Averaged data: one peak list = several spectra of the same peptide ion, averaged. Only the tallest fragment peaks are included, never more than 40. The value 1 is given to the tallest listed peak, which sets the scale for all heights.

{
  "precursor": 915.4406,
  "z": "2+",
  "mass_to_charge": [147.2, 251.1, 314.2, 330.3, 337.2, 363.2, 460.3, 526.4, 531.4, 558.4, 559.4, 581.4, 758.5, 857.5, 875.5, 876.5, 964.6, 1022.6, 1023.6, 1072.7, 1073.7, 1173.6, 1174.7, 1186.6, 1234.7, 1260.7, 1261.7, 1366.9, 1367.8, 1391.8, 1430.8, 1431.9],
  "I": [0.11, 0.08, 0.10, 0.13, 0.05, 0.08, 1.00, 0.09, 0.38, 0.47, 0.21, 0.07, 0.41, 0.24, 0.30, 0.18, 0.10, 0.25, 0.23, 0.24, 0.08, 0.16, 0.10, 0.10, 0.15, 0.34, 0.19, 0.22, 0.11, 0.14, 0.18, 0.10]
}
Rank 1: GYAFMSTSQVGGLAPESK
Certainty: 99%
Elemental formula: C80H124N20O27S | Stretches of unproven order: G1-F4, S8-Q9, E16-S17
Labelled peaks: 147.2 -> y1; 363.2 -> y3; 460.3 -> y4; 531.4 -> y5; 758.5 -> y8; 857.5 -> y9; 1072.7 -> y11; 1073.7 -> y11 isotope; 1173.6 -> y12; 1174.7 -> y12 isotope; 1186.6 -> b12; 1260.7 -> y13; 1261.7 -> y13 isotope; 1391.8 -> y14

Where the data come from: Origin (species): Zea mays. Peptide fragmentation: HCD. Fragments were measured at unit resolution, so match them within 0.5 m/z.